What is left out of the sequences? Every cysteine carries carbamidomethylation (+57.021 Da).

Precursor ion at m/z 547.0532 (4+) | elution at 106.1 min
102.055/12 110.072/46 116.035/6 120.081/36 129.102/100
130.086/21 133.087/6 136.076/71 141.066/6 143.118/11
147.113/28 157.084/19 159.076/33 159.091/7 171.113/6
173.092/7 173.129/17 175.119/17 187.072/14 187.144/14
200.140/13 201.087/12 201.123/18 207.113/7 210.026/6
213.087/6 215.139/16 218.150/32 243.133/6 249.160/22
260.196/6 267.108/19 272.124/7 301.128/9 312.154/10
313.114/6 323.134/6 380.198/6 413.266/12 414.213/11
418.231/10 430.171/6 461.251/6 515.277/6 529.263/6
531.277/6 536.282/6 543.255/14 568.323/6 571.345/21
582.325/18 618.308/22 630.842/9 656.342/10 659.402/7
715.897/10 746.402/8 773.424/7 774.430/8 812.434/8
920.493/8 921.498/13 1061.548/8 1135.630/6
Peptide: LYHELVGLAKDSLKAEAEAK
Posterior probability: 0.99
Next best: none
Mods: none
Elemental formula: C98H161N25O31
Precursor error: +2.1 ppm
Share of listed intensity explained: 53%
Source protein: Rho GTPase-activating protein 45 (ARHGAP45, Q92619)
Organism: Homo sapiens
Order not fixed by the main ion series: L1-H3, A9-K10, D11-L13, A15-E16, A17-E18
Peak annotations:
102.055/12[imm. E] 110.072/46[imm. H] 116.035/6[?] 120.081/36[?] 129.102/100[y1-18]
130.086/21[y1-17] 133.087/6[?] 136.076/71[imm. Y] 141.066/6[?] 143.118/11[?]
147.113/28[y1] 157.084/19[?] 159.076/33[?] 159.091/7[?] 171.113/6[?]
173.092/7[?] 173.129/17[?] 175.119/17[?] 187.072/14[?] 187.144/14[?]
200.140/13[y2-18] 201.087/12[?] 201.123/18[y2-17] 207.113/7[?] 210.026/6[?]
213.087/6[?] 215.139/16[?] 218.150/32[y2] 243.133/6[?] 249.160/22[a2]
260.196/6[?] 267.108/19[?] 272.124/7[int. AEA] 301.128/9[?] 312.154/10[?]
313.114/6[?] 323.134/6[?] 380.198/6[?] 413.266/12[?] 414.213/11[b3]
418.231/10[y4] 430.171/6[int. YHE] 461.251/6[?] 515.277/6[?] 529.263/6[y5-18]
531.277/6[y10^2] 536.282/6[?] 543.255/14[b4] 568.323/6[?] 571.345/21[?]
582.325/18[?] 618.308/22[y6] 630.842/9[y12^2] 656.342/10[b5] 659.402/7[?]
715.897/10[y14^2] 746.402/8[y7] 773.424/7[?] 774.430/8[?] 812.434/8[b7]
920.493/8[?] 921.498/13[?] 1061.548/8[y10] 1135.630/6[?]

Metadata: The sample comes from Homo sapiens. Experimental condition: material: peripheral blood mononuclear cells; treatment: inflammatory stimulation plus dexamethasone; extract: cytoplasmic proteins. Proteins were subjected to digestion with trypsin. Fragmentation: HCD.